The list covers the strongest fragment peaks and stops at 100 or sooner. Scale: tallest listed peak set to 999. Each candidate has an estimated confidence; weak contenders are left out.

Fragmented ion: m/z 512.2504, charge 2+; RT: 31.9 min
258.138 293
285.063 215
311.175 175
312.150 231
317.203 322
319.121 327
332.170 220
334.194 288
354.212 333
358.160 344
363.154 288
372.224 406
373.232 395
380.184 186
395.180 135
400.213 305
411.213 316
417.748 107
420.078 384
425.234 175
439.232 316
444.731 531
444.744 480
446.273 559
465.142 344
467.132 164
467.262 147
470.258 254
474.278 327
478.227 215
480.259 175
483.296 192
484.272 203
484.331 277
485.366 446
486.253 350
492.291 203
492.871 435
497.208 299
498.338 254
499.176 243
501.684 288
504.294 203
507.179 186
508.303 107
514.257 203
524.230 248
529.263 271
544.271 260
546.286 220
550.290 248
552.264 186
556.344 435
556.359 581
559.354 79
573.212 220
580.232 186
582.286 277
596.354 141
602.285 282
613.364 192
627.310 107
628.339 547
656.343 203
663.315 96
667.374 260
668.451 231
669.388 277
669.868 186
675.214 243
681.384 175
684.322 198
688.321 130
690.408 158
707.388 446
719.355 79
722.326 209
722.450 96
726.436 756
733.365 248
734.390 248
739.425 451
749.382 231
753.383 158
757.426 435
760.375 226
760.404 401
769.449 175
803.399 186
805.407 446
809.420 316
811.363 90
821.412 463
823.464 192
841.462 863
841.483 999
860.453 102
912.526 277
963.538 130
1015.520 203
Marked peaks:
* 411.213 = y7++
* 446.273 = y4
* 465.142 = b4
* 559.354 = y5
* 627.310 = b6-CH4SO
* 803.399 = y7-H2O
* 821.412 = y7
Top hit: AMDM(ox)ILTGR
Certainty: 0.90
Close rivals: none close
Modified residues: oxidation on M4; Bonds covered: 3 of 8; Protein's organism: Caulobacter vibrioides; Precursor neutral mass: 1022.486 Da; Residues whose order the peaks leave open: A1-M2, D3-M4, L6-R9

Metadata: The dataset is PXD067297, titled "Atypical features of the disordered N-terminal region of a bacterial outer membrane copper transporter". The sample was obtained from Caulobacter vibrioides NA1000. Conditions of this sample: strain: NA1000; medium: PYE. Proteolytic enzyme: trypsin. The experiment used timsTOF Pro as its mass spectrometer.